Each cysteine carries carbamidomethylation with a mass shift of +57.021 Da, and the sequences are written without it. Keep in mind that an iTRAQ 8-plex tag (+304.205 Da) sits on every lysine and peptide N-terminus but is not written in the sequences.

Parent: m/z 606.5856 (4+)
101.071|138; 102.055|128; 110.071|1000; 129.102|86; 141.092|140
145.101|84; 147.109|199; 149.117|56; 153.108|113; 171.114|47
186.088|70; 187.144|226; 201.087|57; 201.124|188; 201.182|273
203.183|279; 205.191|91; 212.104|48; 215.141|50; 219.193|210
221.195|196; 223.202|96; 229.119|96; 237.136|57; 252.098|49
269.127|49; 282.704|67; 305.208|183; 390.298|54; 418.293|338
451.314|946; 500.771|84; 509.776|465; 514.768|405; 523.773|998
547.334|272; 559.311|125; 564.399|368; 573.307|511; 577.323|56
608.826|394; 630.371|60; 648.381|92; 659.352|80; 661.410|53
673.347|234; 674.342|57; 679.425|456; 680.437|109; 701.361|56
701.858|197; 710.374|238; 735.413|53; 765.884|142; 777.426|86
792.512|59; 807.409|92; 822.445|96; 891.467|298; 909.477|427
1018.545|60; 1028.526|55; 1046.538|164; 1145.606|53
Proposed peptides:
* IETSSSHVAEGQTLDLK: 99%
Modifications: only the fixed ones | Chemical formula: C90[13C]14H175N27[15N]2O36 | Monoisotopic mass: 2422.3165 Da | Error: -1.3 ppm | Intensity explained: 69% | Bonds covered: 16 of 16 | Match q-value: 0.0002 | Neutral mass: 2422.313 Da | Stretches of unproven order: none
Fragment matches: 101.07 (imm. Q); 102.06 (imm. E); 110.07 (imm. H); 186.09 (int GQ); 201.09 (int AE); 201.12 (int LD-CO); 229.12 (int LD); 282.70 (y2++); 390.30 (a1); 418.29 (b1); 451.31 (y1); 514.77 (b7-H2O++); 523.77 (b7++); 547.33 (b2); 564.40 (y2); 573.31 (b8++); 608.83 (b9++); 630.37 (b3-H2O); 648.38 (b3); 661.41 (y3-H2O); 673.35 (b10++); 679.43 (y3); 701.86 (b11++); 735.41 (b4); 765.88 (b12++); 792.51 (y4); 807.41 (b13-H2O++); 822.45 (b5); 891.47 (b6-H2O); 909.48 (b6); 1018.55 (a7); 1028.53 (b7-H2O); 1046.54 (b7); 1145.61 (b8)

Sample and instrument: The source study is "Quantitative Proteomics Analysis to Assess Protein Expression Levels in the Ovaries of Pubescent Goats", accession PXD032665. Sample: Capra hircus. Conditions of this sample: strain: Anhui white goat; material: ovary; itraq mix: prepubertal and pubertal ovaries. Protease for the digest: trypsin. Mass spectrometer used: Q Exactive HF.